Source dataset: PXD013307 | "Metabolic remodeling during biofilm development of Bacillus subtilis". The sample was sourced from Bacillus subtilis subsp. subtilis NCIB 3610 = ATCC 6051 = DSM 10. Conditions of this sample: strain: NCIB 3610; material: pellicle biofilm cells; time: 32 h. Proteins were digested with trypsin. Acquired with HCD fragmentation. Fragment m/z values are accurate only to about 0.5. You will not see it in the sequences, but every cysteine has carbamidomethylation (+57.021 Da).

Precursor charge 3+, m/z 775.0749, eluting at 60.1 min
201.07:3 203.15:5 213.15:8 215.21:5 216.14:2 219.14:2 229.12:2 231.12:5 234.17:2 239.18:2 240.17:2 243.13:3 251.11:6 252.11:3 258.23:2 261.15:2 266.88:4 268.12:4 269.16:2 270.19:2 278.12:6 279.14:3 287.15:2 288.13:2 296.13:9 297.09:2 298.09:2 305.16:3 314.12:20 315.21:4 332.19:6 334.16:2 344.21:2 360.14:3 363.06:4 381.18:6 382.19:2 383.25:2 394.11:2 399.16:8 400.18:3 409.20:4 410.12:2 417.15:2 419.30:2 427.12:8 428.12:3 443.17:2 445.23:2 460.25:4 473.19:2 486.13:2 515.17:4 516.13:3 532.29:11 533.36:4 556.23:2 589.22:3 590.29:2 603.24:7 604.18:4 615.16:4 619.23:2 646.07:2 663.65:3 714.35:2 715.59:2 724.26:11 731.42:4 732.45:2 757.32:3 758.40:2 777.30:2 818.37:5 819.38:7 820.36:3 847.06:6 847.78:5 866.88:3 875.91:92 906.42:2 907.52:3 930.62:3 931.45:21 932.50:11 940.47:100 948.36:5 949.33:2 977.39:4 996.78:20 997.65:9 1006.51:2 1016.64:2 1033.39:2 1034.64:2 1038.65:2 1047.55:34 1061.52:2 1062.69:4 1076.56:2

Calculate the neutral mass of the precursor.
2322.203 Da [(m/z − 1.00728) × 3].

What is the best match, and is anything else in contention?
* ETTIEGFVRPFDLSQAPLFR (confidence 99%)

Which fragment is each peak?
532.29 [y_4] | 731.42 [y_6] | 818.37 [y_7] | 931.45 [y_8] | 724.26 [y_12++] | 847.06 [y_14++] | 875.91 [y_15++] | 940.47 [y_16++] | 996.78 [y_17++] | 1047.55 [y_18++] | 231.12 [b_2] | 332.19 [b_3] | 445.23 [b_4] | 213.15 [b_2-H2O] | 314.12 [b_3-H2O] | 533.36 [y_4 iso1] | 732.45 [y_6 iso1] | 932.50 [y_8 iso1]